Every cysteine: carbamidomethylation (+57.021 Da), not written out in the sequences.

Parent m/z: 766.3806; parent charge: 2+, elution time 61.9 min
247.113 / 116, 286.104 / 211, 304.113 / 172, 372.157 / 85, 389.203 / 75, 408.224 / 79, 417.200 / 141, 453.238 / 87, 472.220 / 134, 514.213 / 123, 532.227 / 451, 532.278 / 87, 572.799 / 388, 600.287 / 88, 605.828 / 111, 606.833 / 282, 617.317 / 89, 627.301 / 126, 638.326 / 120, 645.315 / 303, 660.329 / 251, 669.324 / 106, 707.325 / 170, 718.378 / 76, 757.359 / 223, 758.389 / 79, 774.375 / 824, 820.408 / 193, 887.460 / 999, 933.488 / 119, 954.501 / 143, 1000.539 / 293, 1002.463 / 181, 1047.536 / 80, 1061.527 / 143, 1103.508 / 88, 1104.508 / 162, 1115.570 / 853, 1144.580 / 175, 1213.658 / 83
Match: SSEIDILNQDLER (0.99)
Explained intensity: 64% | Cleavages seen: 7 of 12 | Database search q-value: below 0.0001
Fragment assignments: 887.460 y7, 1115.570 y9, 774.375 y6, 532.227 b5, 645.315 b6, 1000.539 y8, 660.329 y5, 757.359 y6-NH3, 286.104 b3-H2O, 304.113 b3, 417.200 b4, 627.301 b6-H2O, 514.213 b5-H2O, 605.828 y10-H2O 2+, 617.317 a6, 532.278 y4, 758.389 b7, 389.203 a4

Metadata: Organism(s): Adineta vaga. The sample: material: whole animal soluble protein extract. Cleavage enzyme: trypsin. The peptides were measured on timsTOF Pro.